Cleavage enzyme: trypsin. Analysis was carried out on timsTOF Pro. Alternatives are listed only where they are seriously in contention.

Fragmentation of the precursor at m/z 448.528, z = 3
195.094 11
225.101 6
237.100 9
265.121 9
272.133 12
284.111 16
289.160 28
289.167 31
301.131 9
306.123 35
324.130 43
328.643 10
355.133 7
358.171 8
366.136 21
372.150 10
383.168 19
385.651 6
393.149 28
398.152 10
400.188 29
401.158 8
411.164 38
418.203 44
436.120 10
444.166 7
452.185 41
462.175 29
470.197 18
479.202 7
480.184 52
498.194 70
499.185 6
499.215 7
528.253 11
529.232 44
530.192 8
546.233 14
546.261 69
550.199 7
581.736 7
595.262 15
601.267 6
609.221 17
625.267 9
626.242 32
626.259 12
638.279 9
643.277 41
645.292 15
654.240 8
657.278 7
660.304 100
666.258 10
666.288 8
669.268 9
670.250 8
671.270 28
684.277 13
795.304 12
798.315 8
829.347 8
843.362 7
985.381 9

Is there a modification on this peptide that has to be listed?
No reportable modification.

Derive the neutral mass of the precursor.
The value is 1342.562 Da, the product of (m/z − 1.00728) and 3.

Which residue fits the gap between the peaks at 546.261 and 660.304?
The residue matching the gap of 114.043 is asparagine (N), residue mass 114.043.

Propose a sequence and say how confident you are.
HGESSWNQENR, probability 0.99

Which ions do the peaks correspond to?
265.12 is y4-NH3 2+; 272.13 is y2-NH3; 289.16 is y2; 301.13 is int WN; 306.12 is b3-H2O; 324.13 is b3; 372.15 is int NQE; 383.17 is a4; 393.15 is b4-H2O; 400.19 is y3-H2O; 411.16 is b4; 418.20 is y3; 470.20 is a5; 480.18 is b5-H2O; 498.19 is b5; 528.25 is y4-H2O; 529.23 is y4-NH3; 546.26 is y4; 643.28 is y5-NH3; 660.30 is y5; 666.26 is b6-H2O; 684.28 is b6; 798.32 is b7; 829.35 is y6-NH3

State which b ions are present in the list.
b3, b4, b5, b6 and b7.

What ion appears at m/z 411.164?
The peak at m/z 411.164 belongs to b4, i.e. the first 4 residues (HGES), charge 1+.

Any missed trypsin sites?
No.

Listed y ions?
y2, y3, y4 and y5.